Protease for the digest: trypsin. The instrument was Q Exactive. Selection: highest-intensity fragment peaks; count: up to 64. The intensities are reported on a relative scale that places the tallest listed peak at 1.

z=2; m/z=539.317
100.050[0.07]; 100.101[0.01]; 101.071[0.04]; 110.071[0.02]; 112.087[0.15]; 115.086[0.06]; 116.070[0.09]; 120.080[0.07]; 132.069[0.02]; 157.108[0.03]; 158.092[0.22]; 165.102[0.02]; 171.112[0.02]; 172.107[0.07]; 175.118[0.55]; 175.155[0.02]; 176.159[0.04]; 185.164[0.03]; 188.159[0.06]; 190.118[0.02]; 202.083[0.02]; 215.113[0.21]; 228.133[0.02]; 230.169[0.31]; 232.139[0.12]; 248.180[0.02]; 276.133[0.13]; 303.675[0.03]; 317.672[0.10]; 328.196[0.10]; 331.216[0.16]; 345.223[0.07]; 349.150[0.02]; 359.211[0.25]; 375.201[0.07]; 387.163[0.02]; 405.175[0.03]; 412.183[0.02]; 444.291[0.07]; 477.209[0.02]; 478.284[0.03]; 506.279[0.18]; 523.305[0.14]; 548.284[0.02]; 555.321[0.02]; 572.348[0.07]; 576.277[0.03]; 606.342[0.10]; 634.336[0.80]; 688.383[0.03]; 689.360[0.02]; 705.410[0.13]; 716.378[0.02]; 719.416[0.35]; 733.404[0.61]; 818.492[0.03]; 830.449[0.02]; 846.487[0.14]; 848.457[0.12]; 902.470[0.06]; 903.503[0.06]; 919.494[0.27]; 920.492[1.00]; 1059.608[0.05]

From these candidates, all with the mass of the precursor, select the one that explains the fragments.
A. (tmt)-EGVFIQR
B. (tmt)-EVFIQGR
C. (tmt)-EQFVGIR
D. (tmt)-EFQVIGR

D

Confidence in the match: firm, 99%
Explained peaks: 101.071 Imm-Q | 112.087 Imm-R-NH3 | 120.080 Imm-F | 157.108 y1-H2O | 158.092 y1-NH3 | 171.112 int IG | 175.118 y1 | 215.113 y2-NH3 | 228.133 int QV | 230.169 cleaved tag | 232.139 y2 | 276.133 int FQ | 328.196 y3-NH3 | 331.216 a1 | 345.223 y3 | 359.211 b1 | 375.201 int FQV | 444.291 y4 | 478.284 a2 | 506.279 b2 | 555.321 y5-NH3 | 572.348 y5 | 606.342 a3 | 634.336 b3 | 705.410 a4 | 716.378 b4-NH3 | 719.416 y6 | 733.404 b4 | 818.492 a5 | 846.487 b5 | 903.503 b6